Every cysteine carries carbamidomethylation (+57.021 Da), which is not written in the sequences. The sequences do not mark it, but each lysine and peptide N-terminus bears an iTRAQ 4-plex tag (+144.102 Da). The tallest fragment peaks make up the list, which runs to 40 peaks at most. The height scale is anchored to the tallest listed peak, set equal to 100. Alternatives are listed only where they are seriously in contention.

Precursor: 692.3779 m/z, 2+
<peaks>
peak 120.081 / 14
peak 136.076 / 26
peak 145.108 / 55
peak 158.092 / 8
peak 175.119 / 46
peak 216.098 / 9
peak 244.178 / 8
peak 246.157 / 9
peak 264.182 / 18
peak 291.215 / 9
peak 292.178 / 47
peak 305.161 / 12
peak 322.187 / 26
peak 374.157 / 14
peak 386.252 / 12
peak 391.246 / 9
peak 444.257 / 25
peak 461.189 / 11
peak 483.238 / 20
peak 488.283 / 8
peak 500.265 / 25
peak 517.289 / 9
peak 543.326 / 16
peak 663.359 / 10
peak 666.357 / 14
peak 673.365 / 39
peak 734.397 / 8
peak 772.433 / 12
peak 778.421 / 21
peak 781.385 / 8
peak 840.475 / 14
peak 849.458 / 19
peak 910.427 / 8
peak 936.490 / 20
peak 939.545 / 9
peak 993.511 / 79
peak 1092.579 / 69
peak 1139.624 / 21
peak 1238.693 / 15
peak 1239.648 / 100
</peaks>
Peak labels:
* 175.119 = y1 +R
* 322.187 = y2 +F
* 778.421 = y7
* 849.458 = y8 +A
* 936.490 = y9 +S
* 993.511 = y10 +G
* 1092.579 = y11 +V
* 292.178 = b1 +F
* 391.246 = b2 +V
* 663.359 = b6
* 734.397 = b7 +A
* 158.092 = y1-NH3
* 305.161 = y2-NH3
* 517.289 = b4-H2O
* 264.182 = a1
* 216.098 = internal SQ
* 120.081 = imm. F
* 145.108 = intact tag
Putative IDs:
- FVGSAGASQLFR - 0.99
Elemental formula: C60[13C]3H98N17[15N]O17
Calculated mass: 1382.7428 Da
Error: -1.1 ppm
Bonds covered: 9 of 11
Observed mass: 1382.741 Da
Specificity: one end was not made by the enzyme
Order taken from the database: S8-L10

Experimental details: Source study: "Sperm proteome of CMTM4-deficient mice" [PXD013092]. The sample is from Mus musculus. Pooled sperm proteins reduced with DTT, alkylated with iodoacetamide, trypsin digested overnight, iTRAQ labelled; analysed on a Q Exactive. Recorded for this sample: material: sperm; itraq mix: Cmtm4 knockout and wild type. The protein sample was treated with trypsin for digestion. Acquisition instrument: Q Exactive.